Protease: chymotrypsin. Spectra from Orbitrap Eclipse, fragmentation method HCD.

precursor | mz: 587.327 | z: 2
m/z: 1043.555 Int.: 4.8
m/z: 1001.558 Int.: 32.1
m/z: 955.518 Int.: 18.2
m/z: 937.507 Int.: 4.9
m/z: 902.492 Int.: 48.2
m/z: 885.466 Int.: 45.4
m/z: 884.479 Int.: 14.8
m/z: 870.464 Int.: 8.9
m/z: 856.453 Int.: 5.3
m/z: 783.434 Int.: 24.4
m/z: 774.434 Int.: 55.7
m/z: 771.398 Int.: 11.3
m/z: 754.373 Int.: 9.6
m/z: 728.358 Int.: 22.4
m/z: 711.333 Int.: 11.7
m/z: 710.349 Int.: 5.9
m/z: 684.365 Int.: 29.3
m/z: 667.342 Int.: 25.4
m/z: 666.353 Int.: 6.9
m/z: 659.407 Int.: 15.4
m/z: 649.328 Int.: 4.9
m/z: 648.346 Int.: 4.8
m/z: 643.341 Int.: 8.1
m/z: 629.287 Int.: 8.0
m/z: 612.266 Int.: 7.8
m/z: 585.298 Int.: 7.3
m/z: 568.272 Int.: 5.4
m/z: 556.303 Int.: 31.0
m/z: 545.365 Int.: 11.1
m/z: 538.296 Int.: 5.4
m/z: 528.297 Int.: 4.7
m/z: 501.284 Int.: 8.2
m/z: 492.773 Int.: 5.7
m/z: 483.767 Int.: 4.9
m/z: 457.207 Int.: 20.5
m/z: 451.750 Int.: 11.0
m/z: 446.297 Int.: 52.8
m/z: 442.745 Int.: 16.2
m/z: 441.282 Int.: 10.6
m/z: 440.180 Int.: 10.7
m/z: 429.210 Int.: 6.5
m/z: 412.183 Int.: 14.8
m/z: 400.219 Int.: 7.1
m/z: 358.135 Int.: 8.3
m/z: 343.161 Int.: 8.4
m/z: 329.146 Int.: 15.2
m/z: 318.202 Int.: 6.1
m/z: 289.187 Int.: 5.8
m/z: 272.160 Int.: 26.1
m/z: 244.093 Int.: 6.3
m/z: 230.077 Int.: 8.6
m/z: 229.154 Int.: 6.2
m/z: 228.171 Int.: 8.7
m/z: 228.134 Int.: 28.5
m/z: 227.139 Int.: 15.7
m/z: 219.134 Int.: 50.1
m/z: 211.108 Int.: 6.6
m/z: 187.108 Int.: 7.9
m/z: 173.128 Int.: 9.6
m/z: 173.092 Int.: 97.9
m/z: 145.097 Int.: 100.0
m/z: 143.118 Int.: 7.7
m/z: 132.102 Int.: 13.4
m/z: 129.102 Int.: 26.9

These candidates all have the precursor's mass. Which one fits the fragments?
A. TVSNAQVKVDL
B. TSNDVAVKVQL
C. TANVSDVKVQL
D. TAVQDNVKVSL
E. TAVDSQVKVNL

Final answer: D, TAVQDNVKVSL. Matched b and y fragment ions: 1 for A, 1 for B, 4 for C, 18 for D and 7 for E.

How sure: high
Interpreted peaks:
145.097 → a_2
173.092 → b_2
774.434 → y_7
446.297 → y_4
219.134 → y_2
902.492 → y_8
885.466 → y_8-NH3
1001.558 → y_9
228.134 → VQ internal
272.160 → b_3
728.358 → b_7
457.207 → VQDN internal
955.518 → b_9
442.745 → y_8-H2O++
659.407 → y_6
329.146 → DNV internal
884.479 → y_8-H2O
132.102 → y_1
711.333 → b_7-NH3
545.365 → y_5
451.750 → y_8++
441.282 → NVKV internal
228.171 → VK internal
230.077 → DN internal
343.161 → VQD internal
358.135 → QDN internal
501.284 → y_9++
629.287 → b_6
187.108 → VS internal
612.266 → b_6-NH3
400.219 → b_4
244.093 → QD internal
318.202 → y_3
710.349 → b_7-H2O
492.773 → y_9-NH3++
856.453 → b_8
937.507 → b_9-H2O